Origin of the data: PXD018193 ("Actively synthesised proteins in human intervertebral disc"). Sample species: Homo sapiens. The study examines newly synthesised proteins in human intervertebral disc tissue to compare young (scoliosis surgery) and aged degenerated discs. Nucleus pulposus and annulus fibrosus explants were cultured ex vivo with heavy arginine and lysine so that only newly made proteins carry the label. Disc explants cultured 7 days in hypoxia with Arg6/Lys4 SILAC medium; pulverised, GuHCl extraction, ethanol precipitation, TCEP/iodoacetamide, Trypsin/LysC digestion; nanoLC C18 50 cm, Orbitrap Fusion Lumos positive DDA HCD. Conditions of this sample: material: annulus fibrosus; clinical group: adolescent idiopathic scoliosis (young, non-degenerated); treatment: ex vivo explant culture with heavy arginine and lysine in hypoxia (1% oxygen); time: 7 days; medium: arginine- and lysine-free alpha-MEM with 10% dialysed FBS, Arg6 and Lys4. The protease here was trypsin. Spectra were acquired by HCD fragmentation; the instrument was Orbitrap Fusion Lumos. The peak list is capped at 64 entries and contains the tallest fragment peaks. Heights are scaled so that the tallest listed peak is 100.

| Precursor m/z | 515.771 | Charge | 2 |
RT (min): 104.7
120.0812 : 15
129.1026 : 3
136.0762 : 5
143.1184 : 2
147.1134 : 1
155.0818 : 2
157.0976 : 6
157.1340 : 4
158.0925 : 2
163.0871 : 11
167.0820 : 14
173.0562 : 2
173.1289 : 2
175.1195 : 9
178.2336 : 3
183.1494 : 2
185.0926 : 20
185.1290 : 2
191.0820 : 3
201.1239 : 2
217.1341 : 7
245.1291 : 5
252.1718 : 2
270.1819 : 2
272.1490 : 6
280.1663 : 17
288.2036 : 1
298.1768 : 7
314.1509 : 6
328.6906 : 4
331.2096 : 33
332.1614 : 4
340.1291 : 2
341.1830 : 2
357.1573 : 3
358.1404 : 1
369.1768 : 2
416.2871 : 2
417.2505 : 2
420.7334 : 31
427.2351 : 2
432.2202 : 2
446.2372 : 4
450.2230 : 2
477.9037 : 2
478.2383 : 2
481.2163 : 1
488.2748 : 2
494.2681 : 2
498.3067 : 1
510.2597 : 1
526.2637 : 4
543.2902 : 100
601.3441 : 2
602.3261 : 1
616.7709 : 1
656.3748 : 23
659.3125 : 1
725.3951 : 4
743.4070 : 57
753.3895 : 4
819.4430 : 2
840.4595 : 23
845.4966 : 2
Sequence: [Carbamyl]-FPSLPDGVR
Confidence: highly likely, 90%
Chemical formula: C46H71N13O14 | Calculated monoisotopic mass: 1029.5243 Da | Share of listed intensity explained: 83% | Bond coverage: 7 of 8 | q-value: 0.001 | From protein: Collagen alpha-2(XI) chain (COL11A2, P13942) | Location: 40-48 | Order not fixed by the main ion series: G7-V8
Assignments:
120.0812,Imm-F
129.1026,GV-CO internal
157.0976,GV internal
158.0925,y1-NH3
163.0871,a1
167.0820,PS-H2O internal
173.0562,DG internal
173.1289,SL-CO internal
175.1195,y1
185.0926,PS internal
191.0820,b1
201.1239,SL internal
272.1490,y5(2+)
280.1663,PSL-H2O internal
298.1768,PSL internal
328.6906,y6(2+)
331.2096,y3
357.1573,b3-H2O
369.1768,PDGV internal
420.7334,y8(2+)
446.2372,y4
510.2597,PSLPD internal
526.2637,y5-NH3
543.2902,y5
656.3748,y6
725.3951,y7-H2O
743.4070,y7
840.4595,y8